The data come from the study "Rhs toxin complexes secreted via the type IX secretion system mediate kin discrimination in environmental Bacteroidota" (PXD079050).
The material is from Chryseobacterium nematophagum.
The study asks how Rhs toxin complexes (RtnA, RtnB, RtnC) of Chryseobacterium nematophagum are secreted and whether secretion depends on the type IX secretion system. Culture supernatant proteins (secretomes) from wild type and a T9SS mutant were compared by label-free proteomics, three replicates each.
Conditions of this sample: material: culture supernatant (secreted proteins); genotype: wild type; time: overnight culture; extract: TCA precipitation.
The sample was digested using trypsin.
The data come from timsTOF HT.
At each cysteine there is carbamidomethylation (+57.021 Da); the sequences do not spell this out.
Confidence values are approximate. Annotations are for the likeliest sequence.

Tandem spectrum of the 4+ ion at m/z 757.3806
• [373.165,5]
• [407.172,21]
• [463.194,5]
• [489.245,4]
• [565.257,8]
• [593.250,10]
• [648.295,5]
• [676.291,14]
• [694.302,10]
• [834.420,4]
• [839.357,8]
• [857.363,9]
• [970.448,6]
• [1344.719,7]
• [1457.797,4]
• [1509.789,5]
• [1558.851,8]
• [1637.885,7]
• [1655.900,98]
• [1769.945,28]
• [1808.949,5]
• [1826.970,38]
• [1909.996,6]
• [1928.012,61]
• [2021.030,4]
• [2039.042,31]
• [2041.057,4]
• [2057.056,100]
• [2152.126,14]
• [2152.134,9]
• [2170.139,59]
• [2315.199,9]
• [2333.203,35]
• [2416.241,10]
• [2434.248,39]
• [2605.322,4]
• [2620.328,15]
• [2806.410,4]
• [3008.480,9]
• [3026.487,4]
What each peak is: y7 at 834.420 | y12 at 1344.719 | y13 +I at 1457.797 | y14 +T at 1558.851 | y15 +P at 1655.900 | y16 +N at 1769.945 | y17 +G at 1826.970 | y18 +T at 1928.012 | y19 +E at 2057.056 | y20 +I at 2170.139 | y21 +Y at 2333.203 | y22 +T at 2434.248 | y23 +W at 2620.328 | y24 +W at 2806.410 | b3 +YGW at 407.172 | b4 +W at 593.250 | b5 +T at 694.302 | b6 +Y at 857.363 | b7 +I at 970.448 | y15-H2O at 1637.885 | y17-H2O at 1808.949 | y18-H2O at 1909.996 | y19-H2O at 2039.042 | y20-H2O at 2152.126 | y21-H2O at 2315.199 | y22-H2O at 2416.241 | b5-H2O at 676.291 | b6-H2O at 839.357 | a4 at 565.257 | parent at 3026.487 | int(WW) at 373.165
Match: YGWWTYIETGNPTIRPVASSEKDEVK (99%)
Molecular formula: C138H204N34O43 | Protein match: Lipoprotein (D1632_13195, A0A3M7L8L6) | Position in protein: 139-164 | Taxon: Chryseobacterium nematophagum | Precursor neutral mass: 3025.493 Da